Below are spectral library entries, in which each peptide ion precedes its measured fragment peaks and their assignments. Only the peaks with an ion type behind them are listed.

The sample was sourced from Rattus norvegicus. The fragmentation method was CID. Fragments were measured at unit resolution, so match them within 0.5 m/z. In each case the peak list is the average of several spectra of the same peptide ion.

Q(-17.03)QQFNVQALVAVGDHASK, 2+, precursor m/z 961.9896
[
• 368.10 → 130 <b3>;
• 442.40 → 103 <y9^2 or y4>;
• 515.20 → 88 <b4>;
• 596.30 → 74 <y6-18>;
• 614.30 → 418 <y6>;
• 615.40 → 84 <y6 iso1>;
• 629.20 → 100 <b5>;
• 713.30 → 185 <y7>;
• 728.30 → 830 <b6>;
• 729.40 → 270 <b6 iso1>;
• 766.30 → 77 <y8-18>;
• 784.40 → 613 <y8>;
• 785.50 → 200 <y8 iso1>;
• 883.40 → 293 <y9>;
• 884.50 → 130 <y9 iso1>;
• 927.40 → 999 <b8>;
• 928.50 → 317 <b8 iso1>;
• 996.60 → 198 <y10>;
• 997.60 → 72 <y10 iso1>;
• 1040.40 → 243 <b9>;
• 1041.40 → 108 <b9 iso1>;
• 1067.60 → 190 <y11>;
• 1068.60 → 134 <y11 iso1>;
• 1195.60 → 250 <y12>;
• 1196.60 → 172 <y12 iso1>;
• 1294.70 → 89 <y13>
]
How sure: 99%

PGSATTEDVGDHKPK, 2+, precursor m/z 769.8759
[
• 244.20 → 29 <y2>;
• 509.30 → 105 <y4>;
• 510.40 → 17 <y4 iso1>;
• 681.40 → 32 <y6>;
• 697.10 → 81 <b14^2>;
• 741.40 → 28 <b8-18>;
• 759.30 → 115 <b8>;
• 761.00 → 999 <precursor-18^2>;
• 762.40 → 25 <y7-18>;
• 858.30 → 27 <b9>;
• 859.20 → 13 <b9 iso1>;
• 895.40 → 32 <y8>;
• 896.50 → 13 <y8 iso1>;
• 1012.40 → 21 <b11-18>;
• 1030.30 → 207 <b11>;
• 1031.40 → 70 <b11 iso1>;
• 1125.50 → 23 <y10>;
• 1167.40 → 32 <b12>;
• 1168.50 → 13 <b12 iso1>;
• 1277.50 → 66 <b13-18>;
• 1295.50 → 116 <b13>;
• 1296.60 → 56 <b13 iso1>
]
How sure: 99%

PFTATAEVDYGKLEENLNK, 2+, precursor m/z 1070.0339
[
• 488.30 → 140 <y4>;
• 617.30 → 175 <y5>;
• 700.40 → 240 <b7-18>;
• 718.30 → 170 <b7>;
• 746.40 → 198 <y6>;
• 817.30 → 193 <b8>;
• 859.40 → 273 <y7>;
• 860.50 → 120 <y7 iso1>;
• 897.70 → 141 <y16^2>;
• 914.40 → 200 <b9-18>;
• 932.40 → 488 <b9>;
• 933.50 → 237 <b9 iso1>;
• 948.20 → 272 <y17^2>;
• 1044.60 → 490 <y9>;
• 1045.60 → 260 <y9 iso1>;
• 1207.60 → 999 <y10>;
• 1208.50 → 568 <y10 iso1>;
• 1322.60 → 622 <y11>;
• 1323.60 → 363 <y11 iso1>;
• 1393.70 → 177 <b13>;
• 1421.60 → 385 <y12>;
• 1422.70 → 249 <y12 iso1>;
• 1522.70 → 196 <b14>;
• 1523.60 → 164 <b14 iso1>;
• 1550.70 → 270 <y13>;
• 1551.80 → 205 <y13 iso1>;
• 1621.80 → 181 <y14>;
• 1622.80 → 125 <y14 iso1>;
• 1651.70 → 269 <b15>;
• 1652.80 → 189 <b15 iso1>;
• 1722.80 → 116 <y15>;
• 1878.80 → 126 <b17>;
• 1879.90 → 121 <b17 iso1>
]
How sure: 99%